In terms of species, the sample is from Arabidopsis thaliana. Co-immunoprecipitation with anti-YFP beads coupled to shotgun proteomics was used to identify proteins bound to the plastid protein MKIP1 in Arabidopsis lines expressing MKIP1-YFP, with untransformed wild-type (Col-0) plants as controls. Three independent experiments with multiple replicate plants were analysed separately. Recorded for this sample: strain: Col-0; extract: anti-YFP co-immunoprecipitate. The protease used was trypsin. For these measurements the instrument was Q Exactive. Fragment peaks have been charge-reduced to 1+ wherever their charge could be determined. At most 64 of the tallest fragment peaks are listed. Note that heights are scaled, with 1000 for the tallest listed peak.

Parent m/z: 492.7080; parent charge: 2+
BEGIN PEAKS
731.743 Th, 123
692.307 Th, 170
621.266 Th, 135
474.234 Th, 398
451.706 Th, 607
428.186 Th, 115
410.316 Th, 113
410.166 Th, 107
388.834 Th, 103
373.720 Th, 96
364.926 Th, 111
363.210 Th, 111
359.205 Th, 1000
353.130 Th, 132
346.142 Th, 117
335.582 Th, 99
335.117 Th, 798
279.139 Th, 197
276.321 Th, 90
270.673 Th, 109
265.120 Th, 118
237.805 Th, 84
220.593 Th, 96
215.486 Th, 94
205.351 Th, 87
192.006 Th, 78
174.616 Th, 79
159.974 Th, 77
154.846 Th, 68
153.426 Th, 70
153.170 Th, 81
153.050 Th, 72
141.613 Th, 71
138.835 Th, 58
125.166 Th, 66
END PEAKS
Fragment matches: a2 at 265.120, b3-H2O at 346.142, y3 at 359.205, y7++ at 428.186, y4 at 474.234, y5 at 621.266, y6 at 692.307
Shortlist: {"EYAM(+15.99)DPSR": 0.99}
PTMs: oxidation on M4
Elemental formula: C40H61N11O16S
Share of listed intensity explained: 35%
Backbone bonds with an ion: 5 of 7
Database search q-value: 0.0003
Observed mass: 983.401 Da
Order taken from the database: P6-R8